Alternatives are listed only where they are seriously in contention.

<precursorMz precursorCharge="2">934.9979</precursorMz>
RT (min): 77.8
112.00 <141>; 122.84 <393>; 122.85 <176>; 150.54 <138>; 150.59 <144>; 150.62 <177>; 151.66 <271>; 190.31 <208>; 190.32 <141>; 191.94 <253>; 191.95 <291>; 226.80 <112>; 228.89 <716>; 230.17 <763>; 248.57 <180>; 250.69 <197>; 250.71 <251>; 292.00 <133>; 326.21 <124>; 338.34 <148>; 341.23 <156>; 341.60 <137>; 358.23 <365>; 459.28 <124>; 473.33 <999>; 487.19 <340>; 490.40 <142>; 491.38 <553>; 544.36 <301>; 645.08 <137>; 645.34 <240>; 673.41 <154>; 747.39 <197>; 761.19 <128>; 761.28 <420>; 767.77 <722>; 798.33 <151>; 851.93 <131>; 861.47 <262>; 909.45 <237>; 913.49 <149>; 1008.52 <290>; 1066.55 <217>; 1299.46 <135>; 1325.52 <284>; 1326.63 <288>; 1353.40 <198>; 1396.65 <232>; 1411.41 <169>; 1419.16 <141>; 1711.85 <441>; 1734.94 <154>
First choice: [+229.1629]-QTGETYVGMEAPK[+229.1629]
Reliability: 0.99
Chemical formula: C76[13C]8H135N17[15N]2O26S | Calculated mass: 1867.9755 Da | Precursor mass error: +3.0 ppm | Intensity explained: 31% | Precursor neutral mass: 1867.981 Da
Labelled peaks:
230.17 tag ion
358.23 b1
459.28 b2
473.33 y2
544.36 y3
645.34 b4
673.41 y4
747.39 y12-H2O++
861.47 y6
909.45 b6
1008.52 b7
1396.65 b11

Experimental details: The sample was sourced from Lacticaseibacillus rhamnosus. Experimental condition: strain: BS-Pro-8 (KCTC 15876BP); material: bacterial vesicles (extracellular vesicles and cell-derived vesicles, pooled); method: TMT 6-plex, nano-LC C18, Orbitrap Exploris 480; tmt channels: extracellular vesicles and cell-derived vesicles. Digestion of the proteins employed trypsin. Spectra were acquired by HCD fragmentation.